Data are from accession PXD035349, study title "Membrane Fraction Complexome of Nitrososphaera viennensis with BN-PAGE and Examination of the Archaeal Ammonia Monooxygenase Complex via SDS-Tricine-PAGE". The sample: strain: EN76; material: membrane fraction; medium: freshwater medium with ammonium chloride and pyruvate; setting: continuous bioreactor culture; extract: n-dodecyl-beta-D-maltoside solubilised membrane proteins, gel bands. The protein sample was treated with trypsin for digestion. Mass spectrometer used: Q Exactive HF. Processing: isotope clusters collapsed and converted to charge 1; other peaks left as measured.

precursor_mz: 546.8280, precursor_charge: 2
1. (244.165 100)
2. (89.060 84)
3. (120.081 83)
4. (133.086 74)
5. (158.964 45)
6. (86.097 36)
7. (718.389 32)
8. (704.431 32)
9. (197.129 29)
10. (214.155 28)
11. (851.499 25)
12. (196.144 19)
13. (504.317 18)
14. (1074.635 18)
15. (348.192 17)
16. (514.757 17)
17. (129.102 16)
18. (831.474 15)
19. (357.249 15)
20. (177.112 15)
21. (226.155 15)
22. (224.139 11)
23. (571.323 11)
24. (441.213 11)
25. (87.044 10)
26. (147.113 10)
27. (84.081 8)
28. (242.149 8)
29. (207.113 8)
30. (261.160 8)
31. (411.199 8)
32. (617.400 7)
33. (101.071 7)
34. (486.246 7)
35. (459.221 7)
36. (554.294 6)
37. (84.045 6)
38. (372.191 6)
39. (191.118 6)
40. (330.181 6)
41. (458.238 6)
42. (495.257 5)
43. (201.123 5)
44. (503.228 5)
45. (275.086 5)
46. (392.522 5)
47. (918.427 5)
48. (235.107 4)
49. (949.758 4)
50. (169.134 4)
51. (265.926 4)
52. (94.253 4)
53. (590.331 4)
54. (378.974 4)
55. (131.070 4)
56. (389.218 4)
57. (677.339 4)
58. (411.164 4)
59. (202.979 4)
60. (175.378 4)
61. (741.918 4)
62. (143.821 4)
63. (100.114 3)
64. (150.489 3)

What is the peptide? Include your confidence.
QLFSLFLPK - 0.99

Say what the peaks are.
147.113: y1
244.165: y2
357.249: y3
504.317: y4
617.400: y5
704.431: y6
851.499: y7
242.149: b2
389.218: b3
129.102: y1-H2O
226.155: y2-H2O
224.139: b2-H2O
372.191: b3-NH3
458.238: b4-H2O
459.221: b4-NH3
571.323: b5-H2O
718.389: b6-H2O
831.474: b7-H2O
101.071: a1
214.155: a2
201.123: int(SL)
207.113: int(FS-CO)
235.107: int(FS)
261.160: int(LF)
330.181: int(LFS-H2O)
348.192: int(LFS)
495.257: int(FSLF)
84.045: immonium Q-NH3
84.081: immonium K-NH3
86.097: immonium L/I
120.081: immonium F

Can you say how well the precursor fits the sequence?
m/z calculated: 546.8262. Resulting error: +3.2 ppm.

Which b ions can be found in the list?
b2 and b3.

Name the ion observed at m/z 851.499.
The signal at m/z 851.499 corresponds to y7, namely the last 7 residues (FSLFLPK), charge 1+.

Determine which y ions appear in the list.
y1, y2, y3, y4, y5, y6 and y7.